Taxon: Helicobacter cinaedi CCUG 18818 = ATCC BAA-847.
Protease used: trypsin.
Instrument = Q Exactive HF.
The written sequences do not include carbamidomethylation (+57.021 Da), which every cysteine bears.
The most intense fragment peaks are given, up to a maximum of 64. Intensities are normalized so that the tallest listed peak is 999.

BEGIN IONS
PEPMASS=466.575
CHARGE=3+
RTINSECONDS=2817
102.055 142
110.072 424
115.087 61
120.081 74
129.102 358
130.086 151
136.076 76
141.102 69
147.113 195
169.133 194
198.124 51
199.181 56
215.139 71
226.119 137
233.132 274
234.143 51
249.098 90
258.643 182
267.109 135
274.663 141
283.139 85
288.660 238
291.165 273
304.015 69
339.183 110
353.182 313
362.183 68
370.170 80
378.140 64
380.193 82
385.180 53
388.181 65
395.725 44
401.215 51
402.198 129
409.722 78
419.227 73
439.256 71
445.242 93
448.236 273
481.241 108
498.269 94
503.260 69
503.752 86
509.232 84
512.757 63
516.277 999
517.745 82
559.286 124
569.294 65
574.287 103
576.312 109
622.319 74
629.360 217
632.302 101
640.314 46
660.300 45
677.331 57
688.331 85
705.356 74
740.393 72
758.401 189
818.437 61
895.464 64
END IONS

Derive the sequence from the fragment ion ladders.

Charge 3+ and m/z 466.575 put the neutral mass of the precursor at 1396.703 Da.

y series, reading in from the C-terminus, initial value water plus a proton (19.018):
y1 147.113: +128.095 = K
y2 234.143: +87.030 = S
y3 291.165: +57.022 = G
y4 419.227: +128.062 = Q
y5 516.277: +97.050 = P
y6 629.360: +113.083 = L/I
y7 758.401: +129.041 = E
y8 895.464: +137.063 = H
Step from the final y ion to the whole peptide (MH+): 502.25 = a gap, not read here

b-ion ladder, read starting at the N-terminus, from a single proton (1.007):
b(n) 503.260: +502.253 = a gap, not read here
b(n) 640.314: +137.054 = H

What the steps support is <gap 502.253>HELPQGSK; they leave the rest open. Read L as L or I.

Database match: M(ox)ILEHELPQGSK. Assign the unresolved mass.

Gap 502.253 -> M(ox)ILE (502.246)
Whole peptide: calculated 1396.702 Da, measured 1396.703.

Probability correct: 0.99
Matched peaks: 147.113 (y1) | 234.143 (y2) | 291.165 (y3) | 419.227 (y4) | 516.277 (y5) | 258.643 (y5 2+) | 629.360 (y6) | 758.401 (y7) | 895.464 (y8) | 448.236 (y8 2+) | 512.757 (y9 2+) | 569.294 (y10 2+) | 503.260 (b4) | 640.314 (b5) | 385.180 (b6 2+) | 129.102 (y1-H2O) | 130.086 (y1-NH3) | 401.215 (y4-H2O) | 402.198 (y4-NH3) | 498.269 (y5-H2O) | 740.393 (y7-H2O) | 503.752 (y9-H2O 2+) | 439.256 (b4-CH4SO) | 576.312 (b5-CH4SO) | 705.356 (b6-CH4SO) | 818.437 (b7-CH4SO) | 481.241 (b8-H2O 2+) | 233.132 (a2) | 445.242 (precursor-CH4SO 3+) | 198.124 (internal PQ-CO) | 226.119 (internal PQ) | 249.098 (internal EH-H2O) | 267.109 (internal EH) | 283.139 (internal PQG) | 362.183 (internal LEH-H2O) | 370.170 (internal PQGS) | 380.193 (internal LEH) | 509.232 (internal LEHE) | 102.055 (immonium E) | 110.072 (immonium H)